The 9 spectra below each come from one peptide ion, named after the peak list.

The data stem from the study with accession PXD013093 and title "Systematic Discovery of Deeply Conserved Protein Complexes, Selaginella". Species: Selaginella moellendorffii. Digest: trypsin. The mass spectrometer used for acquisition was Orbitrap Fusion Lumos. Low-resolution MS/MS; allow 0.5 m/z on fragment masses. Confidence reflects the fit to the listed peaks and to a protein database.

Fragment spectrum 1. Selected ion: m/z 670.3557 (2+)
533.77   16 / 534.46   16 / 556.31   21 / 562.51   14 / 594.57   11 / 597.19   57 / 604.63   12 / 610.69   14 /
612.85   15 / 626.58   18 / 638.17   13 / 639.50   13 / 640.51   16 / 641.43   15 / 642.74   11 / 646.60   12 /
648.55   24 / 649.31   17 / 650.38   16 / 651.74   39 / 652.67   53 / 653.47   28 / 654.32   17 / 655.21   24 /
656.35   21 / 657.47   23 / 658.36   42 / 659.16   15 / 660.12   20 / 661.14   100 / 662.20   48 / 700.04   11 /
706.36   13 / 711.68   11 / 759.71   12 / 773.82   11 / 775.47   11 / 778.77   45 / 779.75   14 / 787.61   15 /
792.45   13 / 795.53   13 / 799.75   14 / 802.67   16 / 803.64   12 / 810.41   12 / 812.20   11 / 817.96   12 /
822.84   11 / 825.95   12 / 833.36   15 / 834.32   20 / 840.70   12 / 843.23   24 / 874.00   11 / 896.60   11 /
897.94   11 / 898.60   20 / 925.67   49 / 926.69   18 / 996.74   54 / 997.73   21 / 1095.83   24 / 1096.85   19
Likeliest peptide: FPVAFGDFQLAK, probability 0.90
Modified residues: none | Elemental formula: C66H94N14O16 | Order not shown by the fragments: G6-K12
Peak annotations:
533.77   16 [none] / 534.46   16 [a5] / 556.31   21 [none] / 562.51   14 [b5] / 594.57   11 [none] / 597.19   57 [y11²⁺] / 604.63   12 [none] / 610.69   14 [none] /
612.85   15 [none] / 626.58   18 [none] / 638.17   13 [none] / 639.50   13 [none] / 640.51   16 [none] / 641.43   15 [none] / 642.74   11 [none] / 646.60   12 [none] /
648.55   24 [none] / 649.31   17 [none] / 650.38   16 [none] / 651.74   39 [none] / 652.67   53 [none] / 653.47   28 [none] / 654.32   17 [none] / 655.21   24 [none] /
656.35   21 [none] / 657.47   23 [none] / 658.36   42 [none] / 659.16   15 [none] / 660.12   20 [none] / 661.14   100 [p-H2O²⁺] / 662.20   48 [none] / 700.04   11 [none] /
706.36   13 [none] / 711.68   11 [none] / 759.71   12 [none] / 773.82   11 [none] / 775.47   11 [none] / 778.77   45 [y7] / 779.75   14 [y7 isotope] / 787.61   15 [none] /
792.45   13 [none] / 795.53   13 [none] / 799.75   14 [none] / 802.67   16 [none] / 803.64   12 [none] / 810.41   12 [none] / 812.20   11 [none] / 817.96   12 [none] /
822.84   11 [none] / 825.95   12 [none] / 833.36   15 [none] / 834.32   20 [none] / 840.70   12 [none] / 843.23   24 [none] / 874.00   11 [none] / 896.60   11 [none] /
897.94   11 [none] / 898.60   20 [none] / 925.67   49 [y8] / 926.69   18 [y8 isotope] / 996.74   54 [y9] / 997.73   21 [y9 isotope] / 1095.83   24 [y10] / 1096.85   19 [y10 isotope]

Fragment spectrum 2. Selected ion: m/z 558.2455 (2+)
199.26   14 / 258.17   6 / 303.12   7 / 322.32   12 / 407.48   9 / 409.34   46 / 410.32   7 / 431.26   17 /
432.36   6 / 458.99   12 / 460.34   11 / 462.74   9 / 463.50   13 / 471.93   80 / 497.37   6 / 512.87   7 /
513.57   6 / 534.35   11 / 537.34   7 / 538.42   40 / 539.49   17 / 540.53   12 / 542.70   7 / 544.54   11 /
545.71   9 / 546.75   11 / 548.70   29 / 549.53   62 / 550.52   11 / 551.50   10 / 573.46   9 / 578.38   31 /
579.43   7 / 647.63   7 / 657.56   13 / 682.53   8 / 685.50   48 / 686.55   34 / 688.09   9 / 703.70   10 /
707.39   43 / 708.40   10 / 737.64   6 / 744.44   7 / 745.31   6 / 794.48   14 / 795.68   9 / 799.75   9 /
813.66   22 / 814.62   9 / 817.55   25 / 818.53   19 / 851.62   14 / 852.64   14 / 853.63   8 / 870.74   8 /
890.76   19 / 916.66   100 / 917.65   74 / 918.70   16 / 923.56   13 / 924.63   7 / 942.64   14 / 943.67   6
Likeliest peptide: (ac)-MEQFESFR, probability 0.99
Modified residues: acetylation on the N-terminus | Elemental formula: C49H70N12O16S | Order not shown by the fragments: F7-R8
Peak annotations:
199.26   14 [none] / 258.17   6 [none] / 303.12   7 [b2] / 322.32   12 [y2] / 407.48   9 [y6²⁺] / 409.34   46 [y3] / 410.32   7 [y3 isotope] / 431.26   17 [b3] /
432.36   6 [b3 isotope] / 458.99   12 [none] / 460.34   11 [none] / 462.74   9 [none] / 463.50   13 [none] / 471.93   80 [y7²⁺] / 497.37   6 [none] / 512.87   7 [none] /
513.57   6 [none] / 534.35   11 [none] / 537.34   7 [none] / 538.42   40 [y4] / 539.49   17 [y4 isotope] / 540.53   12 [none] / 542.70   7 [none] / 544.54   11 [none] /
545.71   9 [none] / 546.75   11 [none] / 548.70   29 [none] / 549.53   62 [p-H2O²⁺] / 550.52   11 [none] / 551.50   10 [none] / 573.46   9 [none] / 578.38   31 [b4] /
579.43   7 [b4 isotope] / 647.63   7 [none] / 657.56   13 [none] / 682.53   8 [none] / 685.50   48 [y5] / 686.55   34 [none] / 688.09   9 [none] / 703.70   10 [none] /
707.39   43 [b5] / 708.40   10 [b5 isotope] / 737.64   6 [none] / 744.44   7 [none] / 745.31   6 [none] / 794.48   14 [b6] / 795.68   9 [none] / 799.75   9 [none] /
813.66   22 [y6] / 814.62   9 [y6 isotope] / 817.55   25 [none] / 818.53   19 [none] / 851.62   14 [none] / 852.64   14 [none] / 853.63   8 [none] / 870.74   8 [none] /
890.76   19 [none] / 916.66   100 [none] / 917.65   74 [none] / 918.70   16 [none] / 923.56   13 [b7-H2O] / 924.63   7 [none] / 942.64   14 [y7] / 943.67   6 [y7 isotope]

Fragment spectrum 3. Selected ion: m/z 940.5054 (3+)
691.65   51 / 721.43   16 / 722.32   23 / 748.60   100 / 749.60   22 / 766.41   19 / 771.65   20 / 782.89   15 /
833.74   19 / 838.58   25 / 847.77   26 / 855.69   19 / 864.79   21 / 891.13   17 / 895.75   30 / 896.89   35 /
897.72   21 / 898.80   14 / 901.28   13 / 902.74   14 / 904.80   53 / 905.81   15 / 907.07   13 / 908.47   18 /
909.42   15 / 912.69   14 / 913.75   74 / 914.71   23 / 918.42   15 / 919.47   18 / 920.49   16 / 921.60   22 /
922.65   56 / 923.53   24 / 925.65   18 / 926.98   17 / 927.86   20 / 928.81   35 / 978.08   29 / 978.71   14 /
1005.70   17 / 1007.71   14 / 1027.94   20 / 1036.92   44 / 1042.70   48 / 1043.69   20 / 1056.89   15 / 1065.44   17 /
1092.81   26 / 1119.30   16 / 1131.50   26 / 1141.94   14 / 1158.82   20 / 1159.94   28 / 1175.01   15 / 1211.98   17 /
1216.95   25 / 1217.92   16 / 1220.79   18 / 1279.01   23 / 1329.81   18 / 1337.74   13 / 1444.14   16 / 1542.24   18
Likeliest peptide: LILNDGSTVPYGVLVWSTGVGPSNFVK, probability 0.90
Modified residues: none | Elemental formula: C131H203N31O38 | Order not shown by the fragments: L1-V9, P10-L14, P22-K27
Peak annotations:
691.65   51 [y6] / 721.43   16 [none] / 722.32   23 [b14²⁺] / 748.60   100 [y7] / 749.60   22 [y7 isotope] / 766.41   19 [none] / 771.65   20 [b15²⁺] / 782.89   15 [none] /
833.74   19 [none] / 838.58   25 [none] / 847.77   26 [y8] / 855.69   19 [none] / 864.79   21 [b16²⁺] / 891.13   17 [none] / 895.75   30 [b9-H2O] / 896.89   35 [y17-H2O²⁺] /
897.72   21 [none] / 898.80   14 [none] / 901.28   13 [none] / 902.74   14 [none] / 904.80   53 [y9] / 905.81   15 [none] / 907.07   13 [none] / 908.47   18 [b17²⁺] /
909.42   15 [none] / 912.69   14 [none] / 913.75   74 [b9] / 914.71   23 [b9 isotope] / 918.42   15 [none] / 919.47   18 [none] / 920.49   16 [none] / 921.60   22 [none] /
922.65   56 [none] / 923.53   24 [none] / 925.65   18 [none] / 926.98   17 [none] / 927.86   20 [none] / 928.81   35 [none] / 978.08   29 [none] / 978.71   14 [none] /
1005.70   17 [y10] / 1007.71   14 [none] / 1027.94   20 [b20-H2O²⁺] / 1036.92   44 [b20²⁺] / 1042.70   48 [none] / 1043.69   20 [none] / 1056.89   15 [none] / 1065.44   17 [b21²⁺] /
1092.81   26 [y11] / 1119.30   16 [none] / 1131.50   26 [none] / 1141.94   14 [none] / 1158.82   20 [none] / 1159.94   28 [none] / 1175.01   15 [none] / 1211.98   17 [none] /
1216.95   25 [none] / 1217.92   16 [none] / 1220.79   18 [none] / 1279.01   23 [y12 or b25-H2O²⁺] / 1329.81   18 [none] / 1337.74   13 [none] / 1444.14   16 [none] / 1542.24   18 [none]

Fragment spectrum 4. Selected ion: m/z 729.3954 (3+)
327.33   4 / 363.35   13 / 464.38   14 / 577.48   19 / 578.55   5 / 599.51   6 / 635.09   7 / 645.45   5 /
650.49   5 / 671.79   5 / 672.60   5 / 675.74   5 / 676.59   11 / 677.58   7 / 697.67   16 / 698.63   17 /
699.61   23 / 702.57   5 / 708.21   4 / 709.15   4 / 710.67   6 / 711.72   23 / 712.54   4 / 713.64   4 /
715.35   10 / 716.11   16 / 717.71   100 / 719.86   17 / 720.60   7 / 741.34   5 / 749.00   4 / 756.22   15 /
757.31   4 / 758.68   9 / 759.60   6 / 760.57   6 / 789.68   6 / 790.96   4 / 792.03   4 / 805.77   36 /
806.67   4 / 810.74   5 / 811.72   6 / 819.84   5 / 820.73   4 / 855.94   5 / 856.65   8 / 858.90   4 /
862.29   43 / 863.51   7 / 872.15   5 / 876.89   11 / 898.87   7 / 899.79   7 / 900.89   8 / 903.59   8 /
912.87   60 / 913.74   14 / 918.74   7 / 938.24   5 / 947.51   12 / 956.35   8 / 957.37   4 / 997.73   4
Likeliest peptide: RIEGEELALDAAELVITSTR, probability 0.90
Modified residues: none | Elemental formula: C93H160N26O34 | Order not shown by the fragments: R1-A11, T19-R20
Peak annotations:
327.33   4 [none] / 363.35   13 [y3] / 464.38   14 [y4] / 577.48   19 [y5] / 578.55   5 [y5 isotope] / 599.51   6 [b11²⁺] / 635.09   7 [b12²⁺] / 645.45   5 [none] /
650.49   5 [none] / 671.79   5 [none] / 672.60   5 [none] / 675.74   5 [none] / 676.59   11 [y6] / 677.58   7 [none] / 697.67   16 [none] / 698.63   17 [none] /
699.61   23 [b13²⁺] / 702.57   5 [none] / 708.21   4 [none] / 709.15   4 [none] / 710.67   6 [none] / 711.72   23 [none] / 712.54   4 [none] / 713.64   4 [none] /
715.35   10 [none] / 716.11   16 [none] / 717.71   100 [none] / 719.86   17 [none] / 720.60   7 [none] / 741.34   5 [none] / 749.00   4 [none] / 756.22   15 [b14²⁺] /
757.31   4 [none] / 758.68   9 [none] / 759.60   6 [none] / 760.57   6 [none] / 789.68   6 [y7] / 790.96   4 [none] / 792.03   4 [none] / 805.77   36 [b15²⁺] /
806.67   4 [none] / 810.74   5 [none] / 811.72   6 [none] / 819.84   5 [none] / 820.73   4 [none] / 855.94   5 [none] / 856.65   8 [none] / 858.90   4 [none] /
862.29   43 [b16²⁺] / 863.51   7 [none] / 872.15   5 [none] / 876.89   11 [none] / 898.87   7 [none] / 899.79   7 [none] / 900.89   8 [none] / 903.59   8 [none] /
912.87   60 [b17²⁺] / 913.74   14 [none] / 918.74   7 [y8] / 938.24   5 [none] / 947.51   12 [none] / 956.35   8 [b18²⁺] / 957.37   4 [none] / 997.73   4 [none]

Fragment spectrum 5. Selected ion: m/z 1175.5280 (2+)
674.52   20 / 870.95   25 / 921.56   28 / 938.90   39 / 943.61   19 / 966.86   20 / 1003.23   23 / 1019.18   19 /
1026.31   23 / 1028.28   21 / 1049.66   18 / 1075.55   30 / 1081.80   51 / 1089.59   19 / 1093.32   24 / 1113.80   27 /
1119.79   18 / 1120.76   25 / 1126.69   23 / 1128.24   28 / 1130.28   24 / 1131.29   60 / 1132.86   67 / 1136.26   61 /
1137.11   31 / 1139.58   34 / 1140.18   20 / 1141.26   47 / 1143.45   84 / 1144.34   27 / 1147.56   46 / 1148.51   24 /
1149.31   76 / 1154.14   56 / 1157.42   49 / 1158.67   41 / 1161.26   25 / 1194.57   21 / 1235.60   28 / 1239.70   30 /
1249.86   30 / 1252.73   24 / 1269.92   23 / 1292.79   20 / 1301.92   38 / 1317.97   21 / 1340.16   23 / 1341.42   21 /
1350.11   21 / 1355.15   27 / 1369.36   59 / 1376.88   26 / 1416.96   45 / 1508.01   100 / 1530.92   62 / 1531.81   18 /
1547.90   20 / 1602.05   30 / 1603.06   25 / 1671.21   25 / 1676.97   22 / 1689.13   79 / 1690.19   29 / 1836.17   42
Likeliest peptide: DGAVTAFSANDGYDYEGGSNVLK, probability 0.99
Modified residues: none | Elemental formula: C101H148N26O39 | Order not shown by the fragments: D1-A6, G12-Y13, G17-K23
Peak annotations:
674.52   20 [none] / 870.95   25 [none] / 921.56   28 [none] / 938.90   39 [none] / 943.61   19 [none] / 966.86   20 [y9] / 1003.23   23 [none] / 1019.18   19 [none] /
1026.31   23 [none] / 1028.28   21 [none] / 1049.66   18 [b11] / 1075.55   30 [none] / 1081.80   51 [y10] / 1089.59   19 [none] / 1093.32   24 [none] / 1113.80   27 [none] /
1119.79   18 [none] / 1120.76   25 [none] / 1126.69   23 [none] / 1128.24   28 [none] / 1130.28   24 [none] / 1131.29   60 [none] / 1132.86   67 [none] / 1136.26   61 [none] /
1137.11   31 [none] / 1139.58   34 [none] / 1140.18   20 [none] / 1141.26   47 [none] / 1143.45   84 [none] / 1144.34   27 [none] / 1147.56   46 [none] / 1148.51   24 [none] /
1149.31   76 [none] / 1154.14   56 [none] / 1157.42   49 [none] / 1158.67   41 [none] / 1161.26   25 [none] / 1194.57   21 [none] / 1235.60   28 [none] / 1239.70   30 [none] /
1249.86   30 [none] / 1252.73   24 [b13-NH3] / 1269.92   23 [b13] / 1292.79   20 [none] / 1301.92   38 [y12] / 1317.97   21 [none] / 1340.16   23 [none] / 1341.42   21 [none] /
1350.11   21 [none] / 1355.15   27 [none] / 1369.36   59 [none] / 1376.88   26 [none] / 1416.96   45 [y13] / 1508.01   100 [none] / 1530.92   62 [y14] / 1531.81   18 [y14 isotope] /
1547.90   20 [b15] / 1602.05   30 [y15] / 1603.06   25 [y15 isotope] / 1671.21   25 [none] / 1676.97   22 [b16] / 1689.13   79 [y16] / 1690.19   29 [y16 isotope] / 1836.17   42 [y17]

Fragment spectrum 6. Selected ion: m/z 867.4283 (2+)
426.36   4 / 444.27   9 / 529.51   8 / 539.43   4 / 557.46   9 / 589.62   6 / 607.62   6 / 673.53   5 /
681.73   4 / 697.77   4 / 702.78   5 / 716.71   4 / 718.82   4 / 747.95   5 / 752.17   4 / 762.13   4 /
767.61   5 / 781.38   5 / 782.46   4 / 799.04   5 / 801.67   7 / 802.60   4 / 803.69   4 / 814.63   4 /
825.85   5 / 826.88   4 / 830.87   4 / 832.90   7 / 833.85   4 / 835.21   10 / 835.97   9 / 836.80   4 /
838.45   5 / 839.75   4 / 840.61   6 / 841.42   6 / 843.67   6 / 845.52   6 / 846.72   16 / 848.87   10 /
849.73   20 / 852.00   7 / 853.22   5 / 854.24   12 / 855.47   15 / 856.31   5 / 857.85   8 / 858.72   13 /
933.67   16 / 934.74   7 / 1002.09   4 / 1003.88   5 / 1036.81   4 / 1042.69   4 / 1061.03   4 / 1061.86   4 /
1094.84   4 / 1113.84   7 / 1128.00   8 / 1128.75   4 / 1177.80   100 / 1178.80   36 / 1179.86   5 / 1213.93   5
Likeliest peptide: ISGADIPM(ox)PYAANLER, probability 0.90
Modified residues: oxidation on M8 | Elemental formula: C75H120N20O25S | Order not shown by the fragments: I1-D5, P7-M8, P9-Y10, A11-R16
Peak annotations:
426.36   4 [b5-H2O] / 444.27   9 [b5] / 529.51   8 [a6] / 539.43   4 [b6-H2O] / 557.46   9 [b6] / 589.62   6 [none] / 607.62   6 [none] / 673.53   5 [y6] /
681.73   4 [none] / 697.77   4 [none] / 702.78   5 [none] / 716.71   4 [none] / 718.82   4 [none] / 747.95   5 [none] / 752.17   4 [none] / 762.13   4 [none] /
767.61   5 [none] / 781.38   5 [none] / 782.46   4 [none] / 799.04   5 [none] / 801.67   7 [b8] / 802.60   4 [b8 isotope] / 803.69   4 [none] / 814.63   4 [none] /
825.85   5 [none] / 826.88   4 [none] / 830.87   4 [none] / 832.90   7 [none] / 833.85   4 [none] / 835.21   10 [none] / 835.97   9 [none] / 836.80   4 [none] /
838.45   5 [none] / 839.75   4 [none] / 840.61   6 [none] / 841.42   6 [none] / 843.67   6 [none] / 845.52   6 [none] / 846.72   16 [none] / 848.87   10 [none] /
849.73   20 [none] / 852.00   7 [none] / 853.22   5 [none] / 854.24   12 [none] / 855.47   15 [none] / 856.31   5 [none] / 857.85   8 [none] / 858.72   13 [p-H2O²⁺] /
933.67   16 [y8] / 934.74   7 [y8 isotope] / 1002.09   4 [none] / 1003.88   5 [none] / 1036.81   4 [none] / 1042.69   4 [none] / 1061.03   4 [none] / 1061.86   4 [none] /
1094.84   4 [none] / 1113.84   7 [none] / 1128.00   8 [none] / 1128.75   4 [none] / 1177.80   100 [y10] / 1178.80   36 [y10 isotope] / 1179.86   5 [none] / 1213.93   5 [none]

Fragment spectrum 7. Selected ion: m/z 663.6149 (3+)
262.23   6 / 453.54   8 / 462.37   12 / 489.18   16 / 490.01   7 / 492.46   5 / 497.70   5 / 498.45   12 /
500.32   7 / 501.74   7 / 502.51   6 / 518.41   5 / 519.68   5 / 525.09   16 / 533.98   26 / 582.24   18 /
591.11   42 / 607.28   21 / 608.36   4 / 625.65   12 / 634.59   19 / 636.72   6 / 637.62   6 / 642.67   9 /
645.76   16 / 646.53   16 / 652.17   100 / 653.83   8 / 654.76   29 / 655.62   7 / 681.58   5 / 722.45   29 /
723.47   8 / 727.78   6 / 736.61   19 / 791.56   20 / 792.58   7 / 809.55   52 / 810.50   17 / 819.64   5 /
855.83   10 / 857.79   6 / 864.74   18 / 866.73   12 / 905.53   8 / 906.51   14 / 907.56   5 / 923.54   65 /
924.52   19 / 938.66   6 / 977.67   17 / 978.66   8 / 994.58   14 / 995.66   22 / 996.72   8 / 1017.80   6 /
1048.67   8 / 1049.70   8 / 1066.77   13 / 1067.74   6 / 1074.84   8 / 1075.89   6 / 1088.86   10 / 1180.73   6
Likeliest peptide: EKLM(ox)YQWANSDDDDSR, probability 0.99
Modified residues: oxidation on M4 | Elemental formula: C82H121N23O33S | Order not shown by the fragments: E1-K2, L3-M4, Q6-W7, N9-S10, S15-R16
Peak annotations:
262.23   6 [y2] / 453.54   8 [none] / 462.37   12 [y8²⁺] / 489.18   16 [none] / 490.01   7 [none] / 492.46   5 [y4] / 497.70   5 [none] / 498.45   12 [none] /
500.32   7 [none] / 501.74   7 [none] / 502.51   6 [none] / 518.41   5 [b4] / 519.68   5 [none] / 525.09   16 [b8-H2O²⁺] / 533.98   26 [b8²⁺] / 582.24   18 [none] /
591.11   42 [y10²⁺ or b9²⁺] / 607.28   21 [y5] / 608.36   4 [y5 isotope] / 625.65   12 [b10-H2O²⁺] / 634.59   19 [b10²⁺] / 636.72   6 [none] / 637.62   6 [none] / 642.67   9 [none] /
645.76   16 [none] / 646.53   16 [none] / 652.17   100 [none] / 653.83   8 [none] / 654.76   29 [y11²⁺] / 655.62   7 [none] / 681.58   5 [b5] / 722.45   29 [y6] /
723.47   8 [y6 isotope] / 727.78   6 [none] / 736.61   19 [y12²⁺] / 791.56   20 [b6-H2O] / 792.58   7 [none] / 809.55   52 [b6 or y7] / 810.50   17 [none] / 819.64   5 [none] /
855.83   10 [none] / 857.79   6 [none] / 864.74   18 [b14²⁺] / 866.73   12 [y14²⁺] / 905.53   8 [y8-H2O] / 906.51   14 [y8-NH3] / 907.56   5 [y8-NH3 isotope] / 923.54   65 [y8] /
924.52   19 [y8 isotope] / 938.66   6 [none] / 977.67   17 [b7-H2O] / 978.66   8 [none] / 994.58   14 [y9] / 995.66   22 [b7] / 996.72   8 [b7 isotope] / 1017.80   6 [none] /
1048.67   8 [b8-H2O] / 1049.70   8 [none] / 1066.77   13 [b8] / 1067.74   6 [b8 isotope] / 1074.84   8 [none] / 1075.89   6 [none] / 1088.86   10 [none] / 1180.73   6 [none]

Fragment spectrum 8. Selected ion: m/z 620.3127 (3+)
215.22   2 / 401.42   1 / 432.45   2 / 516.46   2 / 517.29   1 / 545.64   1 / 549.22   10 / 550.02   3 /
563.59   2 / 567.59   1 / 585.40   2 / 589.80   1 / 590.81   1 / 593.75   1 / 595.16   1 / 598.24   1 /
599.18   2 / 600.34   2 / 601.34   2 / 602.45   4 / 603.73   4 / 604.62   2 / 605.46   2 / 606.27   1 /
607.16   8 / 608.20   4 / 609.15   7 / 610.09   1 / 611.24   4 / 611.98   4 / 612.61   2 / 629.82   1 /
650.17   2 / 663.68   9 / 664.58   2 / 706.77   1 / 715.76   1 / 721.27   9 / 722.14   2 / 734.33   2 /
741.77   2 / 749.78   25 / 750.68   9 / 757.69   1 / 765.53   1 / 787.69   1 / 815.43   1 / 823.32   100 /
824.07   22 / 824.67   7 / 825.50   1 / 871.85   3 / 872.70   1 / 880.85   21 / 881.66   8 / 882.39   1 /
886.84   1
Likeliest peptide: VDFGDISALASALEEHGK, probability 0.90
Modified residues: none | Elemental formula: C81H127N21O29 | Order not shown by the fragments: S7-L13, E14-K18
Peak annotations:
215.22   2 [b2] / 401.42   1 [none] / 432.45   2 [none] / 516.46   2 [none] / 517.29   1 [none] / 545.64   1 [none] / 549.22   10 [y16³⁺] / 550.02   3 [none] /
563.59   2 [none] / 567.59   1 [none] / 585.40   2 [none] / 589.80   1 [none] / 590.81   1 [none] / 593.75   1 [none] / 595.16   1 [none] / 598.24   1 [none] /
599.18   2 [y5] / 600.34   2 [none] / 601.34   2 [none] / 602.45   4 [none] / 603.73   4 [none] / 604.62   2 [none] / 605.46   2 [none] / 606.27   1 [none] /
607.16   8 [y12²⁺] / 608.20   4 [none] / 609.15   7 [none] / 610.09   1 [none] / 611.24   4 [none] / 611.98   4 [none] / 612.61   2 [none] / 629.82   1 [none] /
650.17   2 [none] / 663.68   9 [y13²⁺] / 664.58   2 [none] / 706.77   1 [none] / 715.76   1 [none] / 721.27   9 [y14²⁺] / 722.14   2 [none] / 734.33   2 [none] /
741.77   2 [none] / 749.78   25 [y15²⁺] / 750.68   9 [none] / 757.69   1 [none] / 765.53   1 [none] / 787.69   1 [none] / 815.43   1 [none] / 823.32   100 [y16²⁺] /
824.07   22 [none] / 824.67   7 [none] / 825.50   1 [none] / 871.85   3 [none] / 872.70   1 [none] / 880.85   21 [y17²⁺] / 881.66   8 [none] / 882.39   1 [none] /
886.84   1 [none]

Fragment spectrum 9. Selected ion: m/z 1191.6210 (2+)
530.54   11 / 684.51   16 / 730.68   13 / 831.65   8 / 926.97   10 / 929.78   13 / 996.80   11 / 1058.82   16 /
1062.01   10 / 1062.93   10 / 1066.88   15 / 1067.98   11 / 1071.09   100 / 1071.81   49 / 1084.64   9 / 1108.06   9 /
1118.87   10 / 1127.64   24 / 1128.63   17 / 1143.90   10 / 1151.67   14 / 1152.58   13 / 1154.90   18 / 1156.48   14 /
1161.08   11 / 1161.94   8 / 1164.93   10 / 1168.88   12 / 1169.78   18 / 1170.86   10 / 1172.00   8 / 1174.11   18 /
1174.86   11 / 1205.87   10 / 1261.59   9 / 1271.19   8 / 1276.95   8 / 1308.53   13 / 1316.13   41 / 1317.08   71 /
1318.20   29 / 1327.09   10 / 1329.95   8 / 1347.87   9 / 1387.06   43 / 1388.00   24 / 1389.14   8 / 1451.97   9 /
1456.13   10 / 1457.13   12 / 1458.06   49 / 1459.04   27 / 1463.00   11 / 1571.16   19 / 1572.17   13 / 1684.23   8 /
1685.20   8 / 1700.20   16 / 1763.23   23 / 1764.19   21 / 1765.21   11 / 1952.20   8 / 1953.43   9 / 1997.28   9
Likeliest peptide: SQGGIQQLLAAEQEAQSIVANAR, probability 0.90
Modified residues: none | Elemental formula: C99H168N32O36 | Order not shown by the fragments: S1-Q7, E12-Q13, A15-Q16, S17-I18, A20-R23
Peak annotations:
530.54   11 [y5] / 684.51   16 [none] / 730.68   13 [y7] / 831.65   8 [none] / 926.97   10 [none] / 929.78   13 [y9] / 996.80   11 [b10] / 1058.82   16 [y10] /
1062.01   10 [none] / 1062.93   10 [none] / 1066.88   15 [none] / 1067.98   11 [none] / 1071.09   100 [none] / 1071.81   49 [none] / 1084.64   9 [none] / 1108.06   9 [none] /
1118.87   10 [none] / 1127.64   24 [none] / 1128.63   17 [none] / 1143.90   10 [none] / 1151.67   14 [none] / 1152.58   13 [none] / 1154.90   18 [none] / 1156.48   14 [none] /
1161.08   11 [none] / 1161.94   8 [none] / 1164.93   10 [none] / 1168.88   12 [y11-H2O or a12] / 1169.78   18 [none] / 1170.86   10 [none] / 1172.00   8 [none] / 1174.11   18 [none] /
1174.86   11 [none] / 1205.87   10 [none] / 1261.59   9 [none] / 1271.19   8 [none] / 1276.95   8 [none] / 1308.53   13 [none] / 1316.13   41 [y12] / 1317.08   71 [none] /
1318.20   29 [none] / 1327.09   10 [none] / 1329.95   8 [none] / 1347.87   9 [none] / 1387.06   43 [y13] / 1388.00   24 [y13 isotope] / 1389.14   8 [none] / 1451.97   9 [none] /
1456.13   10 [none] / 1457.13   12 [none] / 1458.06   49 [y14] / 1459.04   27 [y14 isotope] / 1463.00   11 [none] / 1571.16   19 [y15] / 1572.17   13 [y15 isotope] / 1684.23   8 [y16] /
1685.20   8 [y16 isotope] / 1700.20   16 [none] / 1763.23   23 [none] / 1764.19   21 [none] / 1765.21   11 [none] / 1952.20   8 [b19] / 1953.43   9 [none] / 1997.28   9 [none]